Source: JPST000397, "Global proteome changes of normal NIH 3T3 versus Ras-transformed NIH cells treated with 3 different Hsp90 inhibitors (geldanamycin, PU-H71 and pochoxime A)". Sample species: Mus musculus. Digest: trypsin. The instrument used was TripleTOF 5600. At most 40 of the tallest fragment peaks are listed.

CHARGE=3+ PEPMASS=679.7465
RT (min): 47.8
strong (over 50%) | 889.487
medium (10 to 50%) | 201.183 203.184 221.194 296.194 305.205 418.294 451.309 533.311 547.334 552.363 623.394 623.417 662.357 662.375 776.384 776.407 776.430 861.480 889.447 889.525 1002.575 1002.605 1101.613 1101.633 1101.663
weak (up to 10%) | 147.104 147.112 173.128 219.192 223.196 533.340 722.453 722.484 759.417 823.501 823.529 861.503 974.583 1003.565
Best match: (+304.21)-LEDNLLVLTVATK(+304.21) (99%)
PTMs: an iTRAQ 8-plex tag on the N-terminus and an iTRAQ 8-plex tag on K13 | Chemical formula: C78[13C]14H161N21[15N]2O27 | Bond coverage: 11 of 12 | Observed mass: 2036.218 Da | Residues the ladder does not order: T12-K13
What each peak is:
m/z 418.29: b1
m/z 547.33: b2
m/z 552.36: y2
m/z 623.39: y3
m/z 662.38: b3
m/z 722.48: y4
m/z 776.41: b4
m/z 823.53: y5
m/z 889.49: b5
m/z 974.58: a6
m/z 1002.58: b6
m/z 1101.63: b7